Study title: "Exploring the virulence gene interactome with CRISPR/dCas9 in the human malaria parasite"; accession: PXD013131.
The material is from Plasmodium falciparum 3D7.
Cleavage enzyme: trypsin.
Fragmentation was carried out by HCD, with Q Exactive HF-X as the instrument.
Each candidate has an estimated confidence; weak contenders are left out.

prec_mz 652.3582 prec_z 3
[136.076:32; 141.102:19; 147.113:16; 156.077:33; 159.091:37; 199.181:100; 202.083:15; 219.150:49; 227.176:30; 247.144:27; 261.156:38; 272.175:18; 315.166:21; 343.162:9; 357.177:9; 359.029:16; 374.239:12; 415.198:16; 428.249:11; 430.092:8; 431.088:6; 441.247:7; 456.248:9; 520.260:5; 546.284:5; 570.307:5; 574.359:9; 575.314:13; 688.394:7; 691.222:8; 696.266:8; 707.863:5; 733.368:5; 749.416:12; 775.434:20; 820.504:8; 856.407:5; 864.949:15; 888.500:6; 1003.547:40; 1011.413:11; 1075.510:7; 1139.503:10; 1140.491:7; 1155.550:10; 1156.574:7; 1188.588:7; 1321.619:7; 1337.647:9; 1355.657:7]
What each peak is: {"y1 +K": 147.113, "y2 +N": 261.156, "y3 +I": 374.239, "y5 +SI": 574.359, "y7 +FV": 820.504, "y12 2+": 707.863, "y15 2+ +SNL": 864.949, "b2 +LI": 227.176, "b4 +SN": 428.249, "a2": 199.181, "int(ISN)": 315.166, "int(LDN)": 343.162, "int(NLLD)": 456.248}
Suggested sequence: LISNLLDNHDFVSIINK - 0.99
Elemental formula: C88H143N23O27
Calculated monoisotopic mass: 1954.0524 Da
Precursor error: +0.2 ppm
Bond coverage: 8 of 16
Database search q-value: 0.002
Source protein: nicotinate phosphoribosyltransferase (PF3D7_0629100, C6KTC6)
Order not shown by the fragments: S3-N4, L6-D10, F11-V12, S13-I14
Probable second peptide in the scan: LWDLSLGETIR (2+), giving b3 415.198, y5 575.314, y7 775.434, y9 1003.547